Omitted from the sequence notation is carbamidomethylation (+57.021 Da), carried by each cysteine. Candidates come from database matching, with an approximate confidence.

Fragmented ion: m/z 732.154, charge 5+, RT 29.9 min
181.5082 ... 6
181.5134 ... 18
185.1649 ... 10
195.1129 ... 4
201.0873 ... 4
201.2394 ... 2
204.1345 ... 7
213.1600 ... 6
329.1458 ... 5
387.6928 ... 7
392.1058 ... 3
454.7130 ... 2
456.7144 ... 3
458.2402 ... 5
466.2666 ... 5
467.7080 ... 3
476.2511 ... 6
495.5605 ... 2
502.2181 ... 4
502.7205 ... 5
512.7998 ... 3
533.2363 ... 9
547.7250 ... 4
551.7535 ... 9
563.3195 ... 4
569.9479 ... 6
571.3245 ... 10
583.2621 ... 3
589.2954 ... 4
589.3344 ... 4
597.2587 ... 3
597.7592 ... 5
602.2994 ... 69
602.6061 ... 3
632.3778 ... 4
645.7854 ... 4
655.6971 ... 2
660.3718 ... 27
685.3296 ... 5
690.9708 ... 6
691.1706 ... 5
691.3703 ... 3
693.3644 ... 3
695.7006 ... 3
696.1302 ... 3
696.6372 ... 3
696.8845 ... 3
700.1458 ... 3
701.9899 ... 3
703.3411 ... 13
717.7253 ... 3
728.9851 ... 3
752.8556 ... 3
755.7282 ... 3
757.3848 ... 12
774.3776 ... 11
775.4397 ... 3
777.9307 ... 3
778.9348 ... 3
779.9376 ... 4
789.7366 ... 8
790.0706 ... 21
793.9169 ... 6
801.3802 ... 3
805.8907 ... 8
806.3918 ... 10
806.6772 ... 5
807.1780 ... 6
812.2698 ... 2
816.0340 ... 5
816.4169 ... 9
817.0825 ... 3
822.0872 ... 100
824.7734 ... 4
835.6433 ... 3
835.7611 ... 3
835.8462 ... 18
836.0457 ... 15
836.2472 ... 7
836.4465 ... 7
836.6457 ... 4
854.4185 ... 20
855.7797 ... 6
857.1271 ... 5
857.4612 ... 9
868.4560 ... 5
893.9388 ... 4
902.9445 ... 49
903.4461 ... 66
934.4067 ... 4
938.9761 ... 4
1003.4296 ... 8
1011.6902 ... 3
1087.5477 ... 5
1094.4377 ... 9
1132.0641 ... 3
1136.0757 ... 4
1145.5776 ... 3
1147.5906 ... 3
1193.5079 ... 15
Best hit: AEQGFGLACCVPPPPSLAPPPPRPDTAATDAGAADGK - 90%
Modifications: only the fixed ones | Calculated monoisotopic mass: 3655.7399 Da | Intensity explained: 57% | Cleavages seen: 15 of 36 | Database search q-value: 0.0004 | Source protein: Uncharacterized protein (CHLRE_01g029350v5, A0A2K3E6N2) | Location: 551-587 | Taxon: Chlamydomonas reinhardtii | Residues whose order the peaks leave open: A1-E2, G4-F5, G6-L7, P14-A18, P21-D30, A31-D35, G36-K37
Ion assignments: y2+ (204.1345); y7+ (589.2954); y17++ (805.8907); y18++ (854.4185); y18+++ (569.9479); y19++ (902.9445); y19+++ (602.2994); y24+++ (757.3848); y25+++ (789.7366); y26+++ (822.0872); b2+ (201.0873); b3+ (329.1458); b5+ (533.2363); b7+ (703.3411); b8+ (774.3776); b9+ (934.4067); b10+ (1094.4377); b11+ (1193.5079); y19-H2O++ (893.9388); b7-H2O+ (685.3296); PP internal (195.1129); ACC internal (392.1058); PPSLA internal (466.2666); PPPPS internal (476.2511); PPPSLA internal (563.3195); PPPPSL internal (589.3344); y25+++ 13C (790.0706); y17++ 13C (806.3918); y19++ 13C (903.4461)

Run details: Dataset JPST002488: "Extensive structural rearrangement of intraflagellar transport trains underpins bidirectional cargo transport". The sample analysed here came from Chlamydomonas reinhardtii. Sample details: strain: CC-4422 (dhc1b-3, mt+); genotype: dhc1b-3 temperature-sensitive dynein-2 heavy chain mutant; material: cilia; treatment: 34 °C for 10 hours, in situ DSSO cross-linking; medium: Tris-acetate-phosphate (TAP); extract: DSSO cross-linked peptides, size exclusion chromatography fraction; fraction: SEC A4. The protease used was trypsin. Instrument | Orbitrap Eclipse.